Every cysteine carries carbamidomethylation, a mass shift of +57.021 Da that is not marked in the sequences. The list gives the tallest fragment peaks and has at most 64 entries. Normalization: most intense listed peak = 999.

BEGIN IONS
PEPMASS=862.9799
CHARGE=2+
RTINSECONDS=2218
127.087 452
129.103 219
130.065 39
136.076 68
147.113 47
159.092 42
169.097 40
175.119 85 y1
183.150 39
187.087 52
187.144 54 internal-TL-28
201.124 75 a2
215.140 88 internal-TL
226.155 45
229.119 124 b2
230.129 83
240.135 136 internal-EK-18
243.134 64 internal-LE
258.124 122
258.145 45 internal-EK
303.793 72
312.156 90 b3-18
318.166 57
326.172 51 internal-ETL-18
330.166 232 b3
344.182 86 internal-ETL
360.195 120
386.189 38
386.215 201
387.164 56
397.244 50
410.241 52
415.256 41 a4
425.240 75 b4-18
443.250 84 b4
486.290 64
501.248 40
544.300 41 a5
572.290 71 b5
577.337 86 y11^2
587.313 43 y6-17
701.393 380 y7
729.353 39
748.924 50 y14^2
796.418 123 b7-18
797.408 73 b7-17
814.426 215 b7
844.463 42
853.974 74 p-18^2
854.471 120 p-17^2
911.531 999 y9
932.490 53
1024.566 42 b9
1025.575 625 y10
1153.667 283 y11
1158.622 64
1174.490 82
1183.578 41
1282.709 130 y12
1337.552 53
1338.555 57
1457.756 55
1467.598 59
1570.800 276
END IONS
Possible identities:
1. VETLEKNPLPSAGTLR 0.99
Mods: none | Monoisotopic mass: 1723.9468 Da | Precursor error: -0.9 ppm | Intensity explained: 62% | Cleavages seen: 8 of 15 | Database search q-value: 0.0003 | Protein match: Microtubule-associated protein futsch-like (LOC116298974, A0A6P8ICI1) | Location: 251-266 | Neutral mass: 1723.945 Da | Termini: one end was not made by the enzyme | Residues the ladder does not order: V1-E2, P8-L9, P10-L15

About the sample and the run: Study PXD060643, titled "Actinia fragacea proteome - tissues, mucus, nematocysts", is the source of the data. The material is from Actinia fragacea. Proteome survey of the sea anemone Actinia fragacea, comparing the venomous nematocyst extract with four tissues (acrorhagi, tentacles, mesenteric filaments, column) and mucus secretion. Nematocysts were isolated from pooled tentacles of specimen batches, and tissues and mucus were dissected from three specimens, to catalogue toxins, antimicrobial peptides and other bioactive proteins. Recorded for this sample: extract: SDT buffer protein extract, trypsin digest. The peptides come from proteins digested with trypsin. Acquired on Q Exactive HF with HCD.